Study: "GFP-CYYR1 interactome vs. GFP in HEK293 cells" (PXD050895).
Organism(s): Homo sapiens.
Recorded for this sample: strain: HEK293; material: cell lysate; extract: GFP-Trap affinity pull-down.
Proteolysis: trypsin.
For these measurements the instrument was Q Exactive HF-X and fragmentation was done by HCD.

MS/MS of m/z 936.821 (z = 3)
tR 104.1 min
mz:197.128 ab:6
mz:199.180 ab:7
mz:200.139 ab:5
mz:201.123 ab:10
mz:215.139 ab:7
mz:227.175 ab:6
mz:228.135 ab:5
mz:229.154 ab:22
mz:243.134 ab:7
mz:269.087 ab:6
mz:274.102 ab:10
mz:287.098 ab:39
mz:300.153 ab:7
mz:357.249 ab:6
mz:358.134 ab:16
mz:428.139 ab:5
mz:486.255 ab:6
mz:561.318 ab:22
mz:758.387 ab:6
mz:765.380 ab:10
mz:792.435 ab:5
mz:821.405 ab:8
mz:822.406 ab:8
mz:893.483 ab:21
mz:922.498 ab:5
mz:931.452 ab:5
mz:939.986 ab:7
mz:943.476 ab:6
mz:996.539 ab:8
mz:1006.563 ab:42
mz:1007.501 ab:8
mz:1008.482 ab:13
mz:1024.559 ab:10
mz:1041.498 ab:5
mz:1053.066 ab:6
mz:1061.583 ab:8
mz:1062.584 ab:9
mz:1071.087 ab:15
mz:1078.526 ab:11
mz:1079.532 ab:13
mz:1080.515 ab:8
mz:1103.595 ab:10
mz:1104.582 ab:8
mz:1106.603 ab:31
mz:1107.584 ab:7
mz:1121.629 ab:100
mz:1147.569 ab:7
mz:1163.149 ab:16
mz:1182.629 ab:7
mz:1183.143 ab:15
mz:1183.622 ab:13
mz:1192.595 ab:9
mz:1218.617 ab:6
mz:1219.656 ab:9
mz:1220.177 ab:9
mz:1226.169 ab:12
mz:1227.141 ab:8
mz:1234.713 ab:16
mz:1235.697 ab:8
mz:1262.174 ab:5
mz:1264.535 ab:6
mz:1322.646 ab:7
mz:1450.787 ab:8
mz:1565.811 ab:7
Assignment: DGNASGTTLLEALDCILPPTRPTDKPL
Confidence: 0.99
Elemental formula: C121H202N32O42S
Calculated mass: 2807.4375 Da
Order taken from the database: D1-N3, G6-T7, E11-L13, C15-I16, P19-D24, P26-L27
Assigned peaks: y10+ 1121.629, y9-H2O+ 1006.563, b3+ 287.098, y2+ 229.154, y10++ 561.318, y11+ 1234.713, b4+ 358.134, y23++ 1226.169, y20++ 1103.595, y9+ 1024.559, y10-NH3+ 1104.582, y18++ 996.539, y13+ 1450.787, y17++ 939.986, y22++ 1182.629, y14+ 1565.811, internal LL-CO 199.180, internal ALD 300.153, internal LE 243.134, internal TL 215.139, internal LL 227.175, y3+ 357.249, b3-H2O+ 269.087, internal TL-H2O 197.128, y19++ 1053.066, b5-NH3+ 428.139, b11-H2O+ 1041.498